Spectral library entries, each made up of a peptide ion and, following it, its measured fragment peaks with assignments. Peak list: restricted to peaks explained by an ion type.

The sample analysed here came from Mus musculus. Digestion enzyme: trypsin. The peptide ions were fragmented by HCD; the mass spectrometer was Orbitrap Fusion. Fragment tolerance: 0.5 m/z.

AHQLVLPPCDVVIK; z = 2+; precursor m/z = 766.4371
(1323.72 | 186) [y12+], (1195.73 | 245) [y11+], (1082.48 | 159) [y10+], (983.64 | 438) [y9+], (871.45 | 436) [y8+ M+1],
(870.44 | 999) [y8+], (757.47 | 212) [precursor-H2O++], (662.35 | 747) [b6+], (549.31 | 406) [b5+], (450.24 | 577) [b4+],
(432.27 | 132) [b4-H2O+], (337.17 | 742) [b3+], (209.12 | 579) [b2+], (147.11 | 242) [y1+], (130.05 | 267) [y1-NH3+],
(129.01 | 257) [y1-H2O+]
Match confidence: secure, 99%